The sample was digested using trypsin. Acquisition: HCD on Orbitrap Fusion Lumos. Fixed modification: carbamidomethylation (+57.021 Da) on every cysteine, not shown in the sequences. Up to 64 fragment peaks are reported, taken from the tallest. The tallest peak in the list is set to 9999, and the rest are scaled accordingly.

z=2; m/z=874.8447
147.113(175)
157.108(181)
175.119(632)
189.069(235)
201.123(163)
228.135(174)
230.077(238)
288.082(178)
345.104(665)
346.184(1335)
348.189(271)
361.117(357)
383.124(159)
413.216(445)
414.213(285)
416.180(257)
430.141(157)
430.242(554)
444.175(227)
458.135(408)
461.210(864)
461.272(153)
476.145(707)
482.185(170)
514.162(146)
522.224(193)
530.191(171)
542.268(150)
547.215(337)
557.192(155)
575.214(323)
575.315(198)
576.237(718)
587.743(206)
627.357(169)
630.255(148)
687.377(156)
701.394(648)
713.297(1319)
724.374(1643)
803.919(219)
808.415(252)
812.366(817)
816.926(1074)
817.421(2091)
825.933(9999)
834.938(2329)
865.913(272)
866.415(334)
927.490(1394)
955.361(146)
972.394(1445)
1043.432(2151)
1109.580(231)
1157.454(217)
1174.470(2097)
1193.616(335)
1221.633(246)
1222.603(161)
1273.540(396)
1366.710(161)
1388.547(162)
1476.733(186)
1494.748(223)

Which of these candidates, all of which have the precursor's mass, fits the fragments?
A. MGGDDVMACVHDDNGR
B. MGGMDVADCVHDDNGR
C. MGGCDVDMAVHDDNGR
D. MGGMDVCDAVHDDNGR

Selected: A, MGGDDVMACVHDDNGR. Per candidate, the matched b and y ions number 16 for A, 8 for B, 7 for C and 7 for D.

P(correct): 99%
Ions assigned: y_9+ at 1043.432 | y_10+ at 1174.470 | y_8+ at 972.394 | y_3+ at 346.184 | y_6+ at 713.297 | y_4+ at 461.210 | y_7+ at 812.366 | y_5+ at 576.237 | b_5+ at 476.145 | internal DDN at 345.104 | y_1+ at 175.119 | b_5-H2O+ at 458.135 | y_11+ at 1273.540 | b_4+ at 361.117 | a_6+ at 547.215 | b_6+ at 575.214 | internal GGD at 230.077 | b_2+ at 189.069 | y_10-NH3+ at 1157.454 | y_10++ at 587.743 | y_9++ at 522.224 | y_1-H2O+ at 157.108 | internal GDD at 288.082 | y_8-NH3+ at 955.361